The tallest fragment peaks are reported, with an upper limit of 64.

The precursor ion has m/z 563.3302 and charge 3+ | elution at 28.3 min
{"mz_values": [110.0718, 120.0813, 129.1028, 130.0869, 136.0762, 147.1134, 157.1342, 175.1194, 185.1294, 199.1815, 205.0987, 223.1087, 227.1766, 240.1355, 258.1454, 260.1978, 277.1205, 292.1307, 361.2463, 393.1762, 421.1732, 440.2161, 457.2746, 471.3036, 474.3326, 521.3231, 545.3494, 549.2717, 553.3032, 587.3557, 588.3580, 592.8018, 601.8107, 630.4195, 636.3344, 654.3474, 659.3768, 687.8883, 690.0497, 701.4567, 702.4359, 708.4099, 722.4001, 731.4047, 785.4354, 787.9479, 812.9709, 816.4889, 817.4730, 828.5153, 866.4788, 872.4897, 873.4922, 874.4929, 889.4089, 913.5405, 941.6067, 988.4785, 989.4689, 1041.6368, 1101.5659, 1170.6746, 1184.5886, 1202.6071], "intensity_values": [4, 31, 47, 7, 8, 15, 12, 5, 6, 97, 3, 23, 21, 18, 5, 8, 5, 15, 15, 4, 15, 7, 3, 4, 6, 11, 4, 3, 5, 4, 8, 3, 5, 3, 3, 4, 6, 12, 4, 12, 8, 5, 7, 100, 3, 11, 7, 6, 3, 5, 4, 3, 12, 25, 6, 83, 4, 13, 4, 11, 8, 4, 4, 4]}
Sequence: LISGFEKPDAGVITLK (99%)
Modifications: none
Elemental formula: C78H130N18O23
Precursor error: +7.8 ppm
Explained intensity: 73%
Bonds covered: 14 of 15
Residues whose order the peaks leave open: G11-V12
Fragment assignments: 731.4047 [y_14(2+)] | 199.1815 [a_2] | 913.5405 [y_9] | 129.1028 [y_1-H2O] | 120.0813 [imm F] | 227.1766 [b_2] | 240.1355 [internal-EK-H2O] | 147.1134 [y_1] | 292.1307 [internal-SGF] | 421.1732 [internal-SGFE] | 361.2463 [y_3] | 687.8883 [y_13(2+)] | 701.4567 [y_7] | 787.9479 [y_15(2+)] | 1041.6368 [y_10] | 521.3231 [y_10(2+)] | 260.1978 [y_2] | 440.2161 [internal-PDAGV] | 722.4001 [y_14-H2O(2+)] | 130.0869 [y_1-NH3] | 474.3326 [y_4] | 816.4889 [y_8] | 659.3768 [y_12(2+)] | 553.3032 [internal-PDAGVI] | 277.1205 [internal-FE] | 258.1454 [internal-EK] | 1170.6746 [y_11] | 630.4195 [y_6] | 205.0987 [internal-GF] | 457.2746 [y_9(2+)] | 872.4897 [b_8]

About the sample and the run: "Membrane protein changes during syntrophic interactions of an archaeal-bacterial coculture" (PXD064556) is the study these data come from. Organisms in this study: Nitratidesulfovibrio vulgaris str. Hildenborough and Methanococcus maripaludis S2. Sample conditions: material: whole cells; medium: CCMA medium, anaerobic, 37 °C; time: stationary phase. The protein sample was treated with trypsin for digestion. These are HCD spectra acquired on Orbitrap Exploris 480.